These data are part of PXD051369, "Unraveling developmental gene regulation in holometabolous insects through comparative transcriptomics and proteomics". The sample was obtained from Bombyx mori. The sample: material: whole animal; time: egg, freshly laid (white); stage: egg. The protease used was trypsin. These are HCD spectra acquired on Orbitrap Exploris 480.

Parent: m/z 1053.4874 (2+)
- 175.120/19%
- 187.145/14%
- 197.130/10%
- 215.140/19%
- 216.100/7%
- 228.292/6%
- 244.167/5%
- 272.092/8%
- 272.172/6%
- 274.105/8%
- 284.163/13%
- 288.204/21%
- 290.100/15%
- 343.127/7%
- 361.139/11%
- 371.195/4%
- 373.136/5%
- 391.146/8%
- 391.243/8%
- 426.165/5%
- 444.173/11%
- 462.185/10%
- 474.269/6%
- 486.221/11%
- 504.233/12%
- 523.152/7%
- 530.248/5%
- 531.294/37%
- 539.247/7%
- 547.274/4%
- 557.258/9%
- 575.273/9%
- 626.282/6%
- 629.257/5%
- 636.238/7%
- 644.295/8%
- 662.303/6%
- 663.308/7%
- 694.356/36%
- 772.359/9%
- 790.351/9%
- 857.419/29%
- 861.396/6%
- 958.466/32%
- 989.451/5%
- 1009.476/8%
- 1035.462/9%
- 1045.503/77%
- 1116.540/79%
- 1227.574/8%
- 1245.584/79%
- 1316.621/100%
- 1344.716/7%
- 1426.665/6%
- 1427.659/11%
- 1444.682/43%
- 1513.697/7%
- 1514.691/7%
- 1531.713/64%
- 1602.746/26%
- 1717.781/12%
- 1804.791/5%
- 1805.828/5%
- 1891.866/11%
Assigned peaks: 175.120 (y1+), 288.204 (y2+), 474.269 (y4+), 531.294 (y5+), 694.356 (y6+), 857.419 (y7+), 958.466 (y8+), 1045.503 (y9+), 1116.540 (y10+), 1245.584 (y11+), 1316.621 (y12+), 1444.682 (y13+), 1531.713 (y14+), 1602.746 (y15+), 1717.781 (y16+), 1804.791 (y17+), 215.140 (b2+), 504.233 (b5+), 575.273 (b6+), 662.303 (b7+), 861.396 (b9+), 1227.574 (y11-H2O+), 1426.665 (y13-H2O+), 1427.659 (y13-NH3+), 1513.697 (y14-H2O+), 1514.691 (y14-NH3+), 197.130 (b2-H2O+), 284.163 (b3-H2O+), 371.195 (b4-H2O+), 486.221 (b5-H2O+), 557.258 (b6-H2O+), 644.295 (b7-H2O+), 772.359 (b8-H2O+), 187.145 (a2+), 547.274 (a6+), 216.100 (internal SQ), 272.092 (internal SSD-H2O), 274.105 (internal SDA), 290.100 (internal SSD), 361.139 (internal SSDA), 391.146 (internal TSSD)
Match: LTSSDASQAEASTYYGGELR
ID confidence: 0.99
Molecular formula: C88H136N24O36
Share of listed intensity explained: 85%
Cleavages seen: 17 of 19
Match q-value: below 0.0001
Observed mass: 2104.960 Da